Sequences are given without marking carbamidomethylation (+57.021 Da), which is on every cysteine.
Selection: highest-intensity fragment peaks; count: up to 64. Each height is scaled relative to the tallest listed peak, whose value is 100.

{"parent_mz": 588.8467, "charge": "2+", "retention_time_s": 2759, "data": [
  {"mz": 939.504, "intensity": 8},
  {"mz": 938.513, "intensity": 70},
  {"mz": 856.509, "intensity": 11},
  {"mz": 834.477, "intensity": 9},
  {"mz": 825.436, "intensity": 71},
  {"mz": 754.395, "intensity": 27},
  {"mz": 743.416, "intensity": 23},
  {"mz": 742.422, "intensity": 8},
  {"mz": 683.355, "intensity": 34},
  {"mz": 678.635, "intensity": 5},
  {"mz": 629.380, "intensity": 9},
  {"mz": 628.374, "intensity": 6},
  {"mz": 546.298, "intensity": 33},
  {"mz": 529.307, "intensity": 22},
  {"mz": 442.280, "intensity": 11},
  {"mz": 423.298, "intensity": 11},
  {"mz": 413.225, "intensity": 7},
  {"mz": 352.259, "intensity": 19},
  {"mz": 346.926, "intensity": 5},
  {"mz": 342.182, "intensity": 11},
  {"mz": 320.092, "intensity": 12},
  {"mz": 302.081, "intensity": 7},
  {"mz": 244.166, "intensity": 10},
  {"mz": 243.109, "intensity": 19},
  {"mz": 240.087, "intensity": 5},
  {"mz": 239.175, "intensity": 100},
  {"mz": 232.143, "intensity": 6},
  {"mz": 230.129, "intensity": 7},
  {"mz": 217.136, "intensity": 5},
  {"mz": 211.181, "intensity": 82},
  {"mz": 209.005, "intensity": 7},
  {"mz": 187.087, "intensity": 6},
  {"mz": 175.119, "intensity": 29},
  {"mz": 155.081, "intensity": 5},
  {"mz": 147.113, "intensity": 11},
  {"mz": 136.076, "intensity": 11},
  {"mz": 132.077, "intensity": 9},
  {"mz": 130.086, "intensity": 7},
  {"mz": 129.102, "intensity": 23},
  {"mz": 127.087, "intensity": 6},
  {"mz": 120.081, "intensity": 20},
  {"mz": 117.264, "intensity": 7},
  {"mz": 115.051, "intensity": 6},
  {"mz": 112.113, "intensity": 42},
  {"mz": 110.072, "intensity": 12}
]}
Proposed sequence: [+26.0157]-VLIAAHGNSLR
ID confidence: favoured, 80%
Alternative assignments: anything else [outside chance, 20%]
Fragment matches:
110.07: H immonium
175.12: y(1)
211.18: a(2)
239.18: b(2)
342.18: y(6)^2
352.26: b(3)
413.23: y(8)^2
423.30: b(4)
546.30: y(5)
683.36: y(6)
754.40: y(7)
825.44: y(8)
938.51: y(9)

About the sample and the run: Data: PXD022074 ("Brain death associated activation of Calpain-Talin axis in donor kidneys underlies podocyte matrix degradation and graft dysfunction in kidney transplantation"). The biological source of the sample is Homo sapiens. Protein cleavage by trypsin. Measured on Q Exactive HF.